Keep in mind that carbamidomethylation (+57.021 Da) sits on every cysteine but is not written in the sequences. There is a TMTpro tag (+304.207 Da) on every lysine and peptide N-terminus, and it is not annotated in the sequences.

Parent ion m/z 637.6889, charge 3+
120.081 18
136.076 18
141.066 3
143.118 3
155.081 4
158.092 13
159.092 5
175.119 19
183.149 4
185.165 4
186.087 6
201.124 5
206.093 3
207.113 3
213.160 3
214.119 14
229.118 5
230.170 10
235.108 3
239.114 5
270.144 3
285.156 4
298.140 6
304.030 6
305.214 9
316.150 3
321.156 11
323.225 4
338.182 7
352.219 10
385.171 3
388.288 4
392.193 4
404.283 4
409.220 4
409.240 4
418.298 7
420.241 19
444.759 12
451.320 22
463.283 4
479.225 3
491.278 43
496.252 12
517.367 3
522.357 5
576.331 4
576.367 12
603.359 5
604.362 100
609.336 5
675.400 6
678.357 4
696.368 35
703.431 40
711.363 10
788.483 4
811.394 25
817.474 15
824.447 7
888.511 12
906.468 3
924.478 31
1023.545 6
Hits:
1) DALVNAVIDSLSAYR (prob. 0.99)
Mods: only the fixed ones | Formula: C78[13C]7H140N20[15N]2O27 | Calculated mass: 1910.0434 Da | Bonds covered: 14 of 14 | Taxon: Rattus norvegicus | Neutral mass: 1910.045 Da
Fragment matches: 136.08: imm. Y; 158.09: y1-NH3; 175.12: y1; 185.17: internal-LV-CO; 186.09: internal-NA; 201.12: internal-SL; 207.11: internal-AY-CO; 213.16: internal-LV; 214.12: internal-VN; 229.12: internal-ID; 235.11: internal-AY; 285.16: internal-VNA; 298.14: internal-IDS-H2O; 305.21: tag ion; 316.15: internal-IDS; 321.16: y2-NH3; 338.18: y2; 392.19: y3-NH3; 409.22: y3; 420.24: b1; 463.28: a2; 479.23: y4-NH3; 491.28: b2; 496.25: y4; 576.37: a3; 604.36: b3; 609.34: y5; 678.36: y6-H2O; 696.37: y6; 703.43: b4; 811.39: y7; 817.47: b5; 888.51: b6; 906.47: y8-H2O; 924.48: y8; 1023.55: y9

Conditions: This one is from Rattus norvegicus. Sample details: strain: Wistar (RjHan:WI), male; material: liver; fraction: 1. The protease used was trypsin. Which instrument and fragmentation? Q Exactive HF and HCD.